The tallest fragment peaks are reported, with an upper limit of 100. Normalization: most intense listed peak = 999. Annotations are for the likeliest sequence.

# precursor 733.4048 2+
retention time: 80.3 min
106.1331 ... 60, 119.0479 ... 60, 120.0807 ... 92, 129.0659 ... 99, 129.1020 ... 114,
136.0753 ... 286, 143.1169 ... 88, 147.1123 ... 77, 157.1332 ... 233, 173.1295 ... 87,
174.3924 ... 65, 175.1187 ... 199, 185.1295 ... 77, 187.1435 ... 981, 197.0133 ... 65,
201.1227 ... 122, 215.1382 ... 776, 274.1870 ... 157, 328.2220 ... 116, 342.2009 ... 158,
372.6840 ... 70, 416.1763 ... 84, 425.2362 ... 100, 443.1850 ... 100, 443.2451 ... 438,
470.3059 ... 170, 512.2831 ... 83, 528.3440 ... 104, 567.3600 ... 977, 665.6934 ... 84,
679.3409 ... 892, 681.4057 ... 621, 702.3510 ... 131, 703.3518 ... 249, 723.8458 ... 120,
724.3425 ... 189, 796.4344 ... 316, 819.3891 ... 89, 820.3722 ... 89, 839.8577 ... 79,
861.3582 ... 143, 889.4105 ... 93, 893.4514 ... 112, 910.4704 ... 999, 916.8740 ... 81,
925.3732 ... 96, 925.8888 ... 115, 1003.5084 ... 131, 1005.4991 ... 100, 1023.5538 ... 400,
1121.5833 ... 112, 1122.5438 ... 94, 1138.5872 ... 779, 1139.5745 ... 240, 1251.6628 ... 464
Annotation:
175.1187 → y1
187.1435 → a2
215.1382 → b2
274.1870 → y2
328.2220 → b3
342.2009 → int(LLD)
425.2362 → b4-H2O
443.2451 → b4
470.3059 → y4
512.2831 → y9++
567.3600 → y5
681.4057 → y6
796.4344 → y7
893.4514 → y8-NH3
910.4704 → y8
1023.5538 → y9
1138.5872 → y10
1251.6628 → y11
Assignment: TLLDINDNPPVVR - high
Modified residues: none
Error: +1.0 ppm
Precursor neutral mass: 1464.795 Da
Specificity: one end was not made by the enzyme

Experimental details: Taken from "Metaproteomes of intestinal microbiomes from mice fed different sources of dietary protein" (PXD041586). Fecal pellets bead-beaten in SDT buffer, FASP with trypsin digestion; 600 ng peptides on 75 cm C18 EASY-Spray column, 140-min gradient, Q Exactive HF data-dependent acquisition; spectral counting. Recorded for this sample: strain: C57BL/6J; material: feces; treatment: 20% casein protein diet. Proteolysis: trypsin. Instrument: Q Exactive HF (fragmentation by HCD).